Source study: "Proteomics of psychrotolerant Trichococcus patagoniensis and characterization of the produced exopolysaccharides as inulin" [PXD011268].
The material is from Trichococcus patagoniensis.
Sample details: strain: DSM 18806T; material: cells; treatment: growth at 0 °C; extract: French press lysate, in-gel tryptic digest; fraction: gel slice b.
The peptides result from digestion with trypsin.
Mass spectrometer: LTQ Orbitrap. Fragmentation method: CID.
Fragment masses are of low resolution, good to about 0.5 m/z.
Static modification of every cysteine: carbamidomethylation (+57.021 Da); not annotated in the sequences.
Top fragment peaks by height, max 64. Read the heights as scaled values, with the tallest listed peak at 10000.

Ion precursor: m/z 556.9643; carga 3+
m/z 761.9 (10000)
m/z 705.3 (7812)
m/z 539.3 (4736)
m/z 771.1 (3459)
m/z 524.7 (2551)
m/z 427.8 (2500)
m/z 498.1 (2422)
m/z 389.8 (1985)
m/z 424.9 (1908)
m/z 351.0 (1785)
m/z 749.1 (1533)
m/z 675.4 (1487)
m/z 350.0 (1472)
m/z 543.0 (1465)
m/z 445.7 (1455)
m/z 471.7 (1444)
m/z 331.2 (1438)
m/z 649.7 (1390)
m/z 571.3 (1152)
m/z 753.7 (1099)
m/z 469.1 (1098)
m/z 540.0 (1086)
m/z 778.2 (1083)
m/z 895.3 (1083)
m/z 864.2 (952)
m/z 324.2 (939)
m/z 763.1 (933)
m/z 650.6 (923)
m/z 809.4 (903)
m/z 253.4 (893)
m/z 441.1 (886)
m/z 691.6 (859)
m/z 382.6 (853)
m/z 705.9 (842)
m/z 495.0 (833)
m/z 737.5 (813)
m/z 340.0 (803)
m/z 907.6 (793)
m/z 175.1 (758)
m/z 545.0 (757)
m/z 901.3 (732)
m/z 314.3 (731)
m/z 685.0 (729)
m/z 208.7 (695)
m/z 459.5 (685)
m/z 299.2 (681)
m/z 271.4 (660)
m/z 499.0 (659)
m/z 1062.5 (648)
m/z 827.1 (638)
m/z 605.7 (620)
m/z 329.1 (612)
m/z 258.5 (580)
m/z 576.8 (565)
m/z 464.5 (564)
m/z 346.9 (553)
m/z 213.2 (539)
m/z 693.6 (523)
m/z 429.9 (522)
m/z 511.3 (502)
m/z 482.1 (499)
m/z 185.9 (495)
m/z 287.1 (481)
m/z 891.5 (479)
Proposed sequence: LREEFSEQYRALK - high
Elemental formula: C74H117N21O23
Mass error: +4.8 ppm
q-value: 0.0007
From protein: Formate acetyltransferase (C8U37_10827, A0A2T5IKY9)
Species: Trichococcus patagoniensis
Neutral mass: 1667.871 Da
Fragment assignments: 331.2 y3, 389.8 y6++, 498.1 y8++, 511.3 b4-NH3, 571.3 y9++, 675.4 b5, 705.3 b11++, 761.9 b12++, 778.2 y6 or y12++, 891.5 b7